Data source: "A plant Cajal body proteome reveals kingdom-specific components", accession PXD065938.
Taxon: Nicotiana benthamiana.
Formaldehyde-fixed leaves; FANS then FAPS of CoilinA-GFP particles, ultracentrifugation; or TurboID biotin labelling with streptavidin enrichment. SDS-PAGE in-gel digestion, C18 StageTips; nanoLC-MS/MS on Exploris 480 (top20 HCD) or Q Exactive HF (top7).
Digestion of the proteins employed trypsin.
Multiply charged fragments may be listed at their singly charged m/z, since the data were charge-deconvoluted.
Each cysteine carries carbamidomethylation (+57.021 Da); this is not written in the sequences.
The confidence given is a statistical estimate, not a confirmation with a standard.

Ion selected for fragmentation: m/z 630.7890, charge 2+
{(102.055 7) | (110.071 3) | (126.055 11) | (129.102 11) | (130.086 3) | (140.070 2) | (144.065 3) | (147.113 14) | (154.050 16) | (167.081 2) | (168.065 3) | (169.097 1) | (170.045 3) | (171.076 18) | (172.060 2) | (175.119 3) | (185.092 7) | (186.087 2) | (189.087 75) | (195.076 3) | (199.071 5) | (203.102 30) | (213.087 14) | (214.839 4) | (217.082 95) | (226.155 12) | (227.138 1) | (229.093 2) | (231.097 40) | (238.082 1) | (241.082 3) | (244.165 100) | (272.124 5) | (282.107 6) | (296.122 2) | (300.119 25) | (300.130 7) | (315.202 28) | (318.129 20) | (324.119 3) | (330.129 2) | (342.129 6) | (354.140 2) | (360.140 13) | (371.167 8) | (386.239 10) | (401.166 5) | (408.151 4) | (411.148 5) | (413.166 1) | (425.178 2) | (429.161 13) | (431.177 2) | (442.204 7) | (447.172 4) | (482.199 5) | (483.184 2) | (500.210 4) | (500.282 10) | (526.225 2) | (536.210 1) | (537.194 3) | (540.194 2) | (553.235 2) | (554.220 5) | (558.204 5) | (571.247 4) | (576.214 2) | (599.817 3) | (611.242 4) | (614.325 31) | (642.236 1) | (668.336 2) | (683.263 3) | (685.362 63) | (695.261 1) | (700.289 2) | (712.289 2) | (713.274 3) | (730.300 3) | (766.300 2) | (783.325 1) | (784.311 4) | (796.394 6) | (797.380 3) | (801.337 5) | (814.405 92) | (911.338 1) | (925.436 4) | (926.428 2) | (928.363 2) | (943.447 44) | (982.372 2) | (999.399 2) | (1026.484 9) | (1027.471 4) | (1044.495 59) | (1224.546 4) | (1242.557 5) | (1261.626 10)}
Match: SETEEANNAAPK
Confidence: 0.99
Mods: none; Formula: C50H81N15O23; Explained intensity: 81%; Cleavages seen: 10 of 11
Fragment annotation: 147.113 y1 +K | 244.165 y2 +P | 315.202 y3 +A | 386.239 y4 +A | 500.282 y5 +N | 614.325 y6 +N | 685.362 y7 +A | 814.405 y8 +E | 943.447 y9 +E | 1044.495 y10 +T | 217.082 b2 +SE | 318.129 b3 +T | 447.172 b4 +E | 576.214 b5 +E | 129.102 y1-H2O | 130.086 y1-NH3 | 226.155 y2-H2O | 227.138 y2-NH3 | 668.336 y7-NH3 | 796.394 y8-H2O | 797.380 y8-NH3 | 925.436 y9-H2O | 926.428 y9-NH3 | 1026.484 y10-H2O | 1027.471 y10-NH3 | 199.071 b2-H2O | 300.119 b3-H2O | 429.161 b4-H2O | 558.204 b5-H2O | 928.363 b9-H2O | 999.399 b10-H2O | 189.087 a2 | 169.097 AP internal | 186.087 AN internal | 203.102 ET-CO internal | 213.087 ET-H2O internal | 229.093 NN internal | 231.097 ET internal | 300.130 ANN internal | 330.129 EEA internal | 342.129 ETE-H2O internal | 360.140 ETE internal | 371.167 ANNA internal | 431.177 TEEA internal | 102.055 imm. E